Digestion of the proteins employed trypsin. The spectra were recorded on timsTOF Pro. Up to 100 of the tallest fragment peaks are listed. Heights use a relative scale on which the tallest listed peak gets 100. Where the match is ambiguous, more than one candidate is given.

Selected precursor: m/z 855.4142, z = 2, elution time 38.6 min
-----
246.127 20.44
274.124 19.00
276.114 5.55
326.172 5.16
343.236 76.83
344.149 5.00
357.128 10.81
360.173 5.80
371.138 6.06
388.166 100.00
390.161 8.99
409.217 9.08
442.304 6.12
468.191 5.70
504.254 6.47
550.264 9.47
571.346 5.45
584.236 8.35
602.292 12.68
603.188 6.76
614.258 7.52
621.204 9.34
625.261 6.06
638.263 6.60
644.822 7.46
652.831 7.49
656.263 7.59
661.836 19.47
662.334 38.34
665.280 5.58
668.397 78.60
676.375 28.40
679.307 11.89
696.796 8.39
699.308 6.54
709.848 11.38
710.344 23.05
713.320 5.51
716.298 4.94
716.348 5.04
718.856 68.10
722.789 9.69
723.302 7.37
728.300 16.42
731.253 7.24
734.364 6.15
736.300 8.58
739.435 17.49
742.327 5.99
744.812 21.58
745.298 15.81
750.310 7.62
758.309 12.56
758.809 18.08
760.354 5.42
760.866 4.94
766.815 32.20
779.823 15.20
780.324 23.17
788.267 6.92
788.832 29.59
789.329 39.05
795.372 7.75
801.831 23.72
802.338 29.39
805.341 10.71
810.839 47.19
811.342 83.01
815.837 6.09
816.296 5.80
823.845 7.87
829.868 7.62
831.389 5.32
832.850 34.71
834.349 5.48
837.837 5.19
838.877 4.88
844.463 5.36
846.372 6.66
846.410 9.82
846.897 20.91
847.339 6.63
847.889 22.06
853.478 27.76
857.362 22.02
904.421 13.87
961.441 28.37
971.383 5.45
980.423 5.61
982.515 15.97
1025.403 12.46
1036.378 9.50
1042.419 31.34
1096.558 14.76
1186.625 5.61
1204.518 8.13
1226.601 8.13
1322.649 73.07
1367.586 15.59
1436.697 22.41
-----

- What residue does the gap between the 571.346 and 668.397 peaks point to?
  The spacing comes out at 97.051. That corresponds to proline (P), residue mass 97.053.

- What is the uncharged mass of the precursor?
  Neutral mass: 1708.814 Da; formula: (m/z − 1.00728) × 2.

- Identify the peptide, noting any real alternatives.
  C[Propionamide]VNPENENAPEVPVK 0.99

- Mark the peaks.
  246.127: a2
274.124: b2
326.172: internal-PEV
343.236: y3
360.173: a3
371.138: b3-NH3
388.166: b3
442.304: y4
468.191: b4-NH3
571.346: y5
614.258: b5
652.831: y12-H2O^2+
661.836: y12^2+
668.397: y6
709.848: y13-H2O^2+
710.344: y13-NH3^2+
718.856: y13^2+
728.300: b6
739.435: y7
846.410: p-H2O^2+
846.897: p-NH3^2+
853.478: y8
857.362: b7
971.383: b8
982.515: y9
1025.403: b9-NH3
1042.419: b9
1096.558: y10
1322.649: y12
1367.586: b12
1436.697: y13

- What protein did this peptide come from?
  Plexin-A1 (PLXNA1, Q9UIW2), residues 1507 to 1521.

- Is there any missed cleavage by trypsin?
  None.

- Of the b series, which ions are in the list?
  b2, b3, b5, b6, b7, b8, b9 and b12.

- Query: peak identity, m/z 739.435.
  The signal at m/z 739.435 corresponds to y7, namely the last 7 residues (APEVPVK), charge 1+.